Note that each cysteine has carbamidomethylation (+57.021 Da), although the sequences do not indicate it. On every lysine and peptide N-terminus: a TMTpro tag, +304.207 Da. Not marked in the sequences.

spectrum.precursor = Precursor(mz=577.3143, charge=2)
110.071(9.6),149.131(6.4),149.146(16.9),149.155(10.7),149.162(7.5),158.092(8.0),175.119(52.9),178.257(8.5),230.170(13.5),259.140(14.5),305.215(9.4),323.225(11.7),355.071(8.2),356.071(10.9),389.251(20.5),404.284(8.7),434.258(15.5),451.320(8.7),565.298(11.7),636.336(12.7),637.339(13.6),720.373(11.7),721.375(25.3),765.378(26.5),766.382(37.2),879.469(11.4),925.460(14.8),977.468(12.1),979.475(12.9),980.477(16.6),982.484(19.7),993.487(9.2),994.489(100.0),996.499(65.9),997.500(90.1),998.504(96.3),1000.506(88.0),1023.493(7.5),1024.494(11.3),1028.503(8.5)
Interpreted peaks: 175.119 y1, 389.251 y3, 720.373 y6, 434.258 b1, 565.298 b2, 636.336 b3, 765.378 b4, 158.092 y1-NH3, 259.140 y2-NH3, 305.215 intact tag
Best candidate: EMAELTR
Assignment confidence: almost certain, 99%
Precursor error: +0.6 ppm
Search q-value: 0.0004
Measured neutral mass: 1152.614 Da
Stretches of unproven order: L5-T6

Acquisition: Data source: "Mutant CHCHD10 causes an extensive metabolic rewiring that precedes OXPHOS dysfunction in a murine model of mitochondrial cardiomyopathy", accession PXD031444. The sample was obtained from Mus musculus. Sample details: material: heart. The digest was prepared with trypsin. These are HCD spectra acquired on Orbitrap Fusion Lumos.